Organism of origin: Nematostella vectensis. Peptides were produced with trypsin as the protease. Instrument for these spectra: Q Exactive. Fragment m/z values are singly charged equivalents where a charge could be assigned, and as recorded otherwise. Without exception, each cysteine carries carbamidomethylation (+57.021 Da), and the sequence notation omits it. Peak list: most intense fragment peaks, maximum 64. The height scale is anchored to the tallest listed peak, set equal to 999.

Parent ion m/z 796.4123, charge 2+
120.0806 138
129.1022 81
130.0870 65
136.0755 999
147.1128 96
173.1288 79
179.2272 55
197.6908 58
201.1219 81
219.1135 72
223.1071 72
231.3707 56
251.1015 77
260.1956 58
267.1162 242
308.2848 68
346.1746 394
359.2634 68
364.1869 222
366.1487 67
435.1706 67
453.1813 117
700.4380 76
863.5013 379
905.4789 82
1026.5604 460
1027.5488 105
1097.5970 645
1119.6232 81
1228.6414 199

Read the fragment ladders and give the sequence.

In neutral form, the 2+ precursor at m/z 796.4123 has a mass of 1590.810 Da.

The y series is read from the C-terminus and starts from water plus a proton (19.018):
y1 147.1128: +128.0950 = K
y2 260.1956: +113.0828 = L/I
y3 359.2634: +99.0678 = V
y(n) 700.4380: +341.1746 = a stretch of undetermined residues
y(n) 863.5013: +163.0633 = Y
y(n) 1026.5604: +163.0591 = Y
y(n) 1097.5970: +71.0366 = A
y(n) 1228.6414: +131.0444 = M
Going from the last y ion to the whole peptide (MH+): 363.18 = a stretch of undetermined residues

b-ion series, N-terminus onward, starting at 1.007 (a proton):
b2 201.1219: +200.1146 = possibly L/I + S, or T + V
b3 364.1869: +163.0650 = Y

Reading, N- to C-terminus: [200.1146 Da]YMAYY[341.1746 Da]VLK (unresolved stretches are given as masses). Leu and Ile weigh the same, so both are written L.

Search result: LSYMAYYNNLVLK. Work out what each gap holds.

- LS: calculated 200.116, observed 200.1146
- NNL: calculated 341.170, observed 341.1746
The whole peptide comes to 1590.812 Da, against 1590.810 measured.

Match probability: 99%
Fragment assignments: 147.1128 (y1) | 260.1956 (y2) | 359.2634 (y3) | 700.4380 (y6) | 863.5013 (y7) | 1026.5604 (y8) | 1097.5970 (y9) | 1228.6414 (y10) | 201.1219 (b2) | 364.1869 (b3) | 129.1022 (y1-18) | 130.0870 (y1-17) | 346.1746 (b3-18) | 173.1288 (a2) | 223.1071 (SY-28 internal) | 251.1015 (SY internal) | 366.1487 (YMA internal) | 453.1813 (SYMA internal) | 136.0755 (imm(Y))